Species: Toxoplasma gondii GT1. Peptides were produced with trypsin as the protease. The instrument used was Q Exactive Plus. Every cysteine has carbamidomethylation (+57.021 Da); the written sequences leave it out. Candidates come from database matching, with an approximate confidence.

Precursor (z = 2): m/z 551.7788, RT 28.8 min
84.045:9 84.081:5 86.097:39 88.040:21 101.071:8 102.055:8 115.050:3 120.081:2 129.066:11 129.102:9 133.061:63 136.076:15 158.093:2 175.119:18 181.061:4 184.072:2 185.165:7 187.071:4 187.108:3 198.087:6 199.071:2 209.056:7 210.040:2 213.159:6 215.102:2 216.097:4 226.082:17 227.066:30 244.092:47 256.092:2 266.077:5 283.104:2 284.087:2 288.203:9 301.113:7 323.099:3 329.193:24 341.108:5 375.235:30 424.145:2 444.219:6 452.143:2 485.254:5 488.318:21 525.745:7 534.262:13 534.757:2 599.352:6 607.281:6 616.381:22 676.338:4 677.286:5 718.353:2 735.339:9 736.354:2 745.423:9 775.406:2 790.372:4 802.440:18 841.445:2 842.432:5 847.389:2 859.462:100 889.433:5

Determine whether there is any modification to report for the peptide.
No modifications to list.

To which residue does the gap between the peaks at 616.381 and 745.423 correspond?
They sit 129.042 apart, and that matches glutamate (E) (residue mass 129.043).

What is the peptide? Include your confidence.
DQGGEQLSLR
Est. probability: 0.99

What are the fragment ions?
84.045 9 immonium E-H2O
84.081 5 ?
86.097 39 immonium L/I
88.040 21 a1
101.071 8 immonium Q
102.055 8 immonium E
115.050 3 internal-GG
120.081 2 ?
129.066 11 ?
129.102 9 ?
133.061 63 ?
136.076 15 ?
158.093 2 y1-NH3
175.119 18 y1
181.061 4 ?
184.072 2 ?
185.165 7 ?
187.071 4 internal-GE
187.108 3 ?
198.087 6 ?
199.071 2 ?
209.056 7 ?
210.040 2 ?
213.159 6 ?
215.102 2 ?
216.097 4 a2
226.082 17 b2-H2O
227.066 30 b2-NH3
244.092 47 b2
256.092 2 ?
266.077 5 ?
283.104 2 b3-H2O
284.087 2 b3-NH3
288.203 9 y2
301.113 7 b3
323.099 3 ?
329.193 24 ?
341.108 5 b4-NH3
375.235 30 y3
424.145 2 ?
444.219 6 ?
452.143 2 ?
485.254 5 y9-H2O 2+
488.318 21 y4
525.745 7 ?
534.262 13 ?
534.757 2 ?
599.352 6 y5-NH3
607.281 6 ?
616.381 22 y5
676.338 4 ?
677.286 5 ?
718.353 2 ?
735.339 9 ?
736.354 2 ?
745.423 9 y6
775.406 2 ?
790.372 4 ?
802.440 18 y7
841.445 2 y8-H2O
842.432 5 y8-NH3
847.389 2 ?
859.462 100 y8
889.433 5 ?

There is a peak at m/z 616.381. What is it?
m/z 616.381 is labelled y5, which refers to the last 5 residues (QLSLR), charge 1+.

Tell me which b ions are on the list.
b2 and b3.

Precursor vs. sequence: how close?
The theoretical value, m/z 551.7780, yields a relative error of +1.4 ppm.